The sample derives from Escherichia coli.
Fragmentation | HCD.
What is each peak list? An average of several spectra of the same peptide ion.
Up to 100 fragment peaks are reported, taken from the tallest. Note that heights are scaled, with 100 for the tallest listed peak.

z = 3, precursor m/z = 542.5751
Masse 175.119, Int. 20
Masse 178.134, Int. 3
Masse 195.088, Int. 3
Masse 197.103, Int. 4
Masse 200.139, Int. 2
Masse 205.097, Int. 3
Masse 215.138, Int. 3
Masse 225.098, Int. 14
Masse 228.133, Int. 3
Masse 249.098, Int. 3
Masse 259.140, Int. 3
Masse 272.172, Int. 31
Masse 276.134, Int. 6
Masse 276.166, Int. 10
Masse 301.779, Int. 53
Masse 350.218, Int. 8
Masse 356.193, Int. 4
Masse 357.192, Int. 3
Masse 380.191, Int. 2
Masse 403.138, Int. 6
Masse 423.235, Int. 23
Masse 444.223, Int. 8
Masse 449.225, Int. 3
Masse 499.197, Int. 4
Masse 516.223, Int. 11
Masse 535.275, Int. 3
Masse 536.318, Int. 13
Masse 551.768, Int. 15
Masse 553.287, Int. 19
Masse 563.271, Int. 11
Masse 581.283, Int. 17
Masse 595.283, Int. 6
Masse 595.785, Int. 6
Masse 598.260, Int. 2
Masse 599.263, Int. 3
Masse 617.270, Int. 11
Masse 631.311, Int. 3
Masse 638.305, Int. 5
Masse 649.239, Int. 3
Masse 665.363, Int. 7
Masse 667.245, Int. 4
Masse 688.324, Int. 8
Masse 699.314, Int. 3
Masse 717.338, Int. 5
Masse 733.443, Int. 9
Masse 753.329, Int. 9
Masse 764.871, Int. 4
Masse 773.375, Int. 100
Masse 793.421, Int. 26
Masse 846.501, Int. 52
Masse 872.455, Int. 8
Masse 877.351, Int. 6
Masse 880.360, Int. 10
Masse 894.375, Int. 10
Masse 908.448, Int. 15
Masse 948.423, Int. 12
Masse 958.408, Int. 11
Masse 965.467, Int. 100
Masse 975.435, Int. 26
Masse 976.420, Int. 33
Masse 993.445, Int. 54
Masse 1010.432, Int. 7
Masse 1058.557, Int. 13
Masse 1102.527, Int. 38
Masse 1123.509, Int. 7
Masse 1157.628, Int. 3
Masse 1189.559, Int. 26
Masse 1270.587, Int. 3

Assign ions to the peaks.
y1 +R at 175.119; y2 +T at 276.166; y3 +F at 423.235; y4 +I at 536.318; y5 +E at 665.363; y6 +Q at 793.421; y7 +D at 908.448; y8 +G at 965.467; y9 +H at 1102.527; y9²⁺ at 551.768; b3 +LGW at 357.192; y2-NH3 at 259.140; b5-H3PO4 at 563.271

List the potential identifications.
LGWS(ph)HGDQEIFTR
Confidence: high, 99%